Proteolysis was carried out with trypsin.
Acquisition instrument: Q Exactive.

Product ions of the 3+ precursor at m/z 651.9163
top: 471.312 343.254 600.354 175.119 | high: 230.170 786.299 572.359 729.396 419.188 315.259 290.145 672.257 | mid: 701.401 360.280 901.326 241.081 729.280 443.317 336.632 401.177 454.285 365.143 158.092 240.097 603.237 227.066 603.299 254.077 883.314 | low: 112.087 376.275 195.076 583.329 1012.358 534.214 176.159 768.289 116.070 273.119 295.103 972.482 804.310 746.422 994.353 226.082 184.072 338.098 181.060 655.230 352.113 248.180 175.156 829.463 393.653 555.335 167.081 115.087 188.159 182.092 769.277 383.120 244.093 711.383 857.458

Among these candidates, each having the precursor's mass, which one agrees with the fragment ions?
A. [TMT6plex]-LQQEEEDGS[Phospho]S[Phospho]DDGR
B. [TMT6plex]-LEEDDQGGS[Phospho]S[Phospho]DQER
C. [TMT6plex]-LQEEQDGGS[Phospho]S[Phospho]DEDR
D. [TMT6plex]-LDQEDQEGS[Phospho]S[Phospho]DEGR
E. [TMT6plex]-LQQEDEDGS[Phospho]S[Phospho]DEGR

C
b and y ions matched to peaks: 4 for A, 2 for B, 10 for C, 2 for D and 4 for E.

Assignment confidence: high, 99%
Peak assignments: 471.312: b2, 343.254: b1, 600.354: b3, 175.119: y1, 230.170: tag ion, 572.359: a3, 729.396: b4, 419.188: y3, 315.259: a1, 290.145: y2, 701.401: a4, 443.317: a2, 401.177: y3-H2O, 454.285: b2-NH3, 158.092: y1-NH3, 603.237: y5-H3PO4, 112.087: imm R-NH3, 583.329: b3-NH3, 534.214: y4, 273.119: y2-NH3, 972.482: b6, 829.463: a5, 244.093: int(QD), 711.383: b4-H2O, 857.458: b5